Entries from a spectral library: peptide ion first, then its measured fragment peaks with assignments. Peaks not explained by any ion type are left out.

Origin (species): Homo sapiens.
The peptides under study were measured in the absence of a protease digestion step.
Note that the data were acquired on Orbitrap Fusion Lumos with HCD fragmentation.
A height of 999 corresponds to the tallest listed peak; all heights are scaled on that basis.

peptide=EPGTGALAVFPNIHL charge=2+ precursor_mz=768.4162
110.071 400 imm H
120.081 730 imm F
155.081 139 internal PG
199.108 132 a2
209.092 215 b2-H2O
212.103 227 internal PN
251.150 159 y2-H2O
269.161 776 y2
325.186 145 internal PNI
367.159 165 b4-H2O
424.182 779 b5-H2O
462.246 189 internal PNIH
495.220 899 b6-H2O
593.341 999 y5
608.304 384 b7-H2O
679.340 249 b8-H2O
740.410 663 y6
778.412 126 b9-H2O
839.482 297 y7
910.516 594 y8
1023.601 355 y9
1151.655 208 y11
Confidence in the match: 99%